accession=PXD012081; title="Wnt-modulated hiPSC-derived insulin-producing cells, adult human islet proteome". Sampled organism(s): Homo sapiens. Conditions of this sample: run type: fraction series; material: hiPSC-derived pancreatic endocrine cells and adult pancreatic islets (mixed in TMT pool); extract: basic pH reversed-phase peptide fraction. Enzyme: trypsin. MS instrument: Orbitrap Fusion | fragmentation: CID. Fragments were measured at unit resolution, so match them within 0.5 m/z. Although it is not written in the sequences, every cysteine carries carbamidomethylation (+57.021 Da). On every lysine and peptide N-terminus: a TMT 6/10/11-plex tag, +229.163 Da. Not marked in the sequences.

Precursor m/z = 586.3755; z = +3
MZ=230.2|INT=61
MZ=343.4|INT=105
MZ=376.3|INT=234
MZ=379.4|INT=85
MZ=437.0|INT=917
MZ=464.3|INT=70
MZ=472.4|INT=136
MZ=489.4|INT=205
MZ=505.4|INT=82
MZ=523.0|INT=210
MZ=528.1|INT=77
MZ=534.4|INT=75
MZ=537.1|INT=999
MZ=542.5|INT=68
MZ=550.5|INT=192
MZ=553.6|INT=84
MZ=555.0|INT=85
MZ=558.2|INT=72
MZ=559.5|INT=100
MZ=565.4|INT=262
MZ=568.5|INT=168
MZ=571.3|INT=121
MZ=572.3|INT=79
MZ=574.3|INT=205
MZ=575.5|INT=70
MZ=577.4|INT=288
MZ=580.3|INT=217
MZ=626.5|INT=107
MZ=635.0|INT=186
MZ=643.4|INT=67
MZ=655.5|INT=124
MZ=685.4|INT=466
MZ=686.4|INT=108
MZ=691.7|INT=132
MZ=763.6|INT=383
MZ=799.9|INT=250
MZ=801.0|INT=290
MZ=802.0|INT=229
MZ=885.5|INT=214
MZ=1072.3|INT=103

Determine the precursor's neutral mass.
1756.105 Da, obtained as 3 × (m/z − 1.00728).

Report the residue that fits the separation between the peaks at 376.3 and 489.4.
The observed gap, 113.1, agrees with the residue mass of leucine or isoleucine (L/I), 113.1.

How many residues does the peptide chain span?
Residue count: 10.

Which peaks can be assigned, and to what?
376.3 [y1 +K]; 489.4 [y2 +L]; 685.4 [y4 +PV]; 343.4 [y4^2]; 885.5 [y6 +AE]; 550.5 [y8^2 +VD]; 379.4 [b3^2 +KAV]; 437.0 [b4^2 +D]; 472.4 [b5^2 +A]; 537.1 [b6^2 +E]; 635.0 [b8^2 +PV]; 691.7 [b9^2 +L]; 571.3 [y3-NH3]; 528.1 [b6-H2O^2]; 559.5 [a1]; 686.4 [y4 M+1]

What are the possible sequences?
KAVDAEPVLK
Assignment confidence: 99%

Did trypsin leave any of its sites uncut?
1: after K1.

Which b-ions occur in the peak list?
b3, b4, b5, b6, b8 and b9.

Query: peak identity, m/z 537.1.
That's b6^2 at m/z 537.1, in other words the first 6 residues (KAVDAE), charge 2+.